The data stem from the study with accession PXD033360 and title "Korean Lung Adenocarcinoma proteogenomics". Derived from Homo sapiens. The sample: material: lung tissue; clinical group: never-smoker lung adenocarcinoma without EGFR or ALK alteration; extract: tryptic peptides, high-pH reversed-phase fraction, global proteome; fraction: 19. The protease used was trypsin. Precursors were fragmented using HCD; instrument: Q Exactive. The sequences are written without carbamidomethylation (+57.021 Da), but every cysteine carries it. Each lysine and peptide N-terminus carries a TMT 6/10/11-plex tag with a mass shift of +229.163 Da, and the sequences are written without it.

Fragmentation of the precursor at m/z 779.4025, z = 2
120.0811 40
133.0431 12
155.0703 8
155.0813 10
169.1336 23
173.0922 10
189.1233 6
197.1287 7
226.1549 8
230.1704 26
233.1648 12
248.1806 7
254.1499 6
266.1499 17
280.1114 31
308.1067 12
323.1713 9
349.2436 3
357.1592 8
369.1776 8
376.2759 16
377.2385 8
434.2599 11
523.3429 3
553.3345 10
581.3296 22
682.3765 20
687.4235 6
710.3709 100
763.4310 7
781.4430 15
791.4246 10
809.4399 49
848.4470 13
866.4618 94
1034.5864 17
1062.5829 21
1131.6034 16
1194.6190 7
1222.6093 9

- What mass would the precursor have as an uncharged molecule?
  It is 1556.790 Da, since (m/z − 1.00728) × 2 gives that value.

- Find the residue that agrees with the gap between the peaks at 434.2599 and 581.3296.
  For a gap of 147.0697, the match is phenylalanine (F), with residue mass 147.0684.

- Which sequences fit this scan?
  {"FGFEVGPVCFLG": 0.99}

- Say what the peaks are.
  [(120.0811, "F immonium"), (133.0431, "C(cam) immonium"), (155.0813, "GP internal"), (169.1336, "PV-CO internal"), (189.1233, "y2"), (197.1287, "PV internal"), (230.1704, "whole tag"), (254.1499, "VGP internal"), (280.1114, "CF-CO internal"), (308.1067, "CF internal"), (349.2436, "a1"), (357.1592, "PVC internal"), (377.2385, "b1"), (434.2599, "b2"), (553.3345, "a3"), (581.3296, "b3"), (682.3765, "a4"), (710.3709, "b4"), (781.4430, "a5"), (791.4246, "b5-H2O"), (809.4399, "b5"), (866.4618, "b6"), (1034.5864, "a8"), (1062.5829, "b8"), (1194.6190, "a9"), (1222.6093, "b9")]

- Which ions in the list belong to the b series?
  b1, b2, b3, b4, b5, b6, b8 and b9.

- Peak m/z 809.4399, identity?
  m/z 809.4399 = b5; the first 5 residues (FGFEV), charge 1+.

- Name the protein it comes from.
  Collagen alpha-1(XI) chain (COL11A1, P12107), residues 1795 to 1806.

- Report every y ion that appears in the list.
  y2.